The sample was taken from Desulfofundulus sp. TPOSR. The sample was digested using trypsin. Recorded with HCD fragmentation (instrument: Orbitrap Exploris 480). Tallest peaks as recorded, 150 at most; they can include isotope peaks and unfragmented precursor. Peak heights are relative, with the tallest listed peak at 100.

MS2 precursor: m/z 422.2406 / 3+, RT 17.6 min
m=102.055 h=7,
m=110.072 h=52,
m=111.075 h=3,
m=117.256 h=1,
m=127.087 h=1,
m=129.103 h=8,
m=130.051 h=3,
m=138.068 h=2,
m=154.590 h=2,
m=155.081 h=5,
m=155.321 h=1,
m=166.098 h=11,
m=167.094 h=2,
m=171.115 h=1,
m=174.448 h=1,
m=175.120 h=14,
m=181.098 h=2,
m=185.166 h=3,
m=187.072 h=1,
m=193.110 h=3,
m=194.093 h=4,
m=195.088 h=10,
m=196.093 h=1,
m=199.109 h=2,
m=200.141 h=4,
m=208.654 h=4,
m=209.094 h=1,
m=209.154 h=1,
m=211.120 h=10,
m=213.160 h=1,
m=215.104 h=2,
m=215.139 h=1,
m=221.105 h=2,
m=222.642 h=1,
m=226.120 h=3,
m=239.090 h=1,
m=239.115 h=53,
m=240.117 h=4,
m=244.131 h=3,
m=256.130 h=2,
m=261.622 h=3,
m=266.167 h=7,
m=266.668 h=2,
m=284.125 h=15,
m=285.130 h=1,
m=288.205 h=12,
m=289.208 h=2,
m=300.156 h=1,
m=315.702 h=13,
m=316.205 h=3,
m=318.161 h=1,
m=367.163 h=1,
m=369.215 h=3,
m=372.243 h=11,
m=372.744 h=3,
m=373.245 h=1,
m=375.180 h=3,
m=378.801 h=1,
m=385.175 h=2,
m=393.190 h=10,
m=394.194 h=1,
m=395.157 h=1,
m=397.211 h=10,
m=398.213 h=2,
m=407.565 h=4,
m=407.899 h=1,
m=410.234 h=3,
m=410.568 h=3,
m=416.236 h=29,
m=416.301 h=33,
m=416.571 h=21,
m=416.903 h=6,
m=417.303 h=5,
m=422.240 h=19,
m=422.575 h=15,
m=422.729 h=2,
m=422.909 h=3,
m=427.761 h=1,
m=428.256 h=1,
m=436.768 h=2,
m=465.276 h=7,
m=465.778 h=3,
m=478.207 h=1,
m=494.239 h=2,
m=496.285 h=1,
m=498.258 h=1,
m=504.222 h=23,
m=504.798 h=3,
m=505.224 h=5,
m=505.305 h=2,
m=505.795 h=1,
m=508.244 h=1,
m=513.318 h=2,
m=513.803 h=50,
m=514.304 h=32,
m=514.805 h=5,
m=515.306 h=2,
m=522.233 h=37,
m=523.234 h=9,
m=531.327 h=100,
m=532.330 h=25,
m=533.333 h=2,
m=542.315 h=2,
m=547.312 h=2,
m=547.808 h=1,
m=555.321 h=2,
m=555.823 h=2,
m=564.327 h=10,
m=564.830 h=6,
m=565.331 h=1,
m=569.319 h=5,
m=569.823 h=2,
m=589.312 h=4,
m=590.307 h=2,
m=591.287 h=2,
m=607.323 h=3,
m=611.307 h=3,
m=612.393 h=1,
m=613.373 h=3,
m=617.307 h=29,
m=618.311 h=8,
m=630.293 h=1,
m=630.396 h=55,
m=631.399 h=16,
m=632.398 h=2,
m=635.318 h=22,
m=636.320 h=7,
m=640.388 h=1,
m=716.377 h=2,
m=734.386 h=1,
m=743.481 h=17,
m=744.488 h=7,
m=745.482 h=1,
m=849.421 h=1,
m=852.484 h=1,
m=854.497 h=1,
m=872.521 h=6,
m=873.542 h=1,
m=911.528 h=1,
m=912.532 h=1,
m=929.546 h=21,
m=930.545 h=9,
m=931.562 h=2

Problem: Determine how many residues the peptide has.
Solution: The peptide is 11 residues long.

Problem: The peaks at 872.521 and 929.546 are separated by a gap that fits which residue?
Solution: A gap of 57.025 fits glycine (G), residue mass 57.021.

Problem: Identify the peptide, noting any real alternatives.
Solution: HTPGELVDKLR, 99%

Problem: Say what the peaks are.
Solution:
ion	m/z
immonium E	102.055
immonium H	110.072
immonium H 13C	111.075
int(PG-CO)	127.087
int(PG)	155.081
int(TP-CO)	171.115
y1	175.120
int(TP-H2O)	181.098
int(LV-CO)	185.166
int(GE)	187.072
int(TP)	199.109
y3-NH3++	200.141
y3++	208.654
y3++ 13C	209.154
a2	211.120
int(LV)	213.160
int(VD)	215.104
b2-H2O	221.105
b2	239.115
b2 13C	240.117
int(DK)	244.131
int(TPG)	256.130
b5++	261.622
y4++	266.167
y4++ 13C	266.668
int(PGE)	284.125
int(PGE) 13C	285.130
y2	288.205
y2 13C	289.208
int(GEL)	300.156
y5++	315.702
y5++ 13C	316.205
b6++	318.161
y6++	372.243
y6++ 13C	372.744
y6++ 13C2	373.245
b4-H2O	375.180
int(TPGE)	385.175
b4	393.190
b4 13C	394.194
int(PGEL)	397.211
int(PGEL) 13C	398.213
parent-H2O+++	416.236
y3	416.301
parent-H2O+++ 13C	416.571
parent-H2O+++ 13C2	416.903
y3 13C	417.303
parent+++	422.240
parent+++ 13C	422.575
parent+++ 13C2	422.909
y7-H2O++	427.761
y7-NH3++	428.256
y7++	436.768
y8++	465.276
y8++ 13C	465.778
a5	494.239
b5-H2O	504.222
y9-H2O++	504.798
b5-H2O 13C	505.224
y9-H2O++ 13C	505.305
y4-H2O	513.318
y9++	513.803
y9++ 13C	514.304
y9++ 13C2	514.805
y9++ 13C3	515.306
b5	522.233
b5 13C	523.234
y4	531.327
y4 13C	532.330
y4 13C2	533.333
y10-H2O++	555.321
y10-H2O++ 13C	555.823
y10++	564.327
y10++ 13C	564.830
y10++ 13C2	565.331
a6	607.323
int(PGELVD)	611.307
y5-NH3	613.373
b6-H2O	617.307
b6-H2O 13C	618.311
y5	630.396
y5 13C	631.399
y5 13C2	632.398
b6	635.318
b6 13C	636.320
b7-H2O	716.377
b7	734.386
y6	743.481
y6 13C	744.488
b8	849.421
y7	872.521
y8-H2O	911.528
y8-H2O 13C	912.532
y8	929.546
y8 13C	930.545